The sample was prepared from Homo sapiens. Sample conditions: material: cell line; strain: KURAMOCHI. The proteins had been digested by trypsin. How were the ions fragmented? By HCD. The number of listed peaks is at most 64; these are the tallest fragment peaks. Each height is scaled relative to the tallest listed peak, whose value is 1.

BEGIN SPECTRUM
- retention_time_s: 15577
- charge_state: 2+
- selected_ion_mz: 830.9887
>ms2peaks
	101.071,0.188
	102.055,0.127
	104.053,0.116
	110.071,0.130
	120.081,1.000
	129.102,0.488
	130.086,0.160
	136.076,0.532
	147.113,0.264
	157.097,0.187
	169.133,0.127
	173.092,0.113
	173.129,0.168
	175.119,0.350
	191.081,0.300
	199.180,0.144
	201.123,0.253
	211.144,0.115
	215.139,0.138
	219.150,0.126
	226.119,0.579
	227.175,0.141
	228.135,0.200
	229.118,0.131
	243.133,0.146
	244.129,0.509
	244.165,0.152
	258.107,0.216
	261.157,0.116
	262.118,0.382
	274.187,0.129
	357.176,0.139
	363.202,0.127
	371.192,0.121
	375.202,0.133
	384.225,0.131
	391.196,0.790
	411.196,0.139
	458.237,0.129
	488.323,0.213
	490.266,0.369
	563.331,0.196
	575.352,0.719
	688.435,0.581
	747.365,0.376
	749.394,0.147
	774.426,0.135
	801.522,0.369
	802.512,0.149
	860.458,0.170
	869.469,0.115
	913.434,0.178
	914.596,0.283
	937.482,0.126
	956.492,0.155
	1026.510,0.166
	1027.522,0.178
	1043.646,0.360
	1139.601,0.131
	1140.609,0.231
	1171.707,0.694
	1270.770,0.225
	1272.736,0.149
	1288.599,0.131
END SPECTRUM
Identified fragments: 175.119 = y1; 274.187 = y2; 488.323 = y4; 575.352 = y5; 688.435 = y6; 801.522 = y7; 914.596 = y8; 1043.646 = y9; 1171.707 = y10; 1270.770 = y11; 244.129 = b2; 391.196 = b3; 490.266 = b4; 747.365 = b6; 860.458 = b7; 226.119 = b2-H2O; 363.202 = a3; 173.129 = int LS-CO; 199.180 = int LL-CO; 201.123 = int LS; 215.139 = int TL; 227.175 = int LL; 228.135 = int VQ; 243.133 = int EL; 258.107 = int QE; 261.157 = int LF; 357.176 = int VQE; 371.192 = int QEL; 375.202 = int FVQ; 101.071 = Imm-Q; 102.055 = Imm-E; 120.081 = Imm-F
Suggested sequence: (+43.01)-SLFVQELLLSTLVR (0.99)
Mods: carbamylation on the N-terminus; Chemical formula: C76H129N19O22; Precursor mass error: +4.1 ppm; Intensity explained: 63%; Bond coverage: 11 of 13; Protein match: E3 ubiquitin-protein ligase KCMF1 (KCMF1, Q9P0J7); Protein positions: 317-330; Measured neutral mass: 1659.963 Da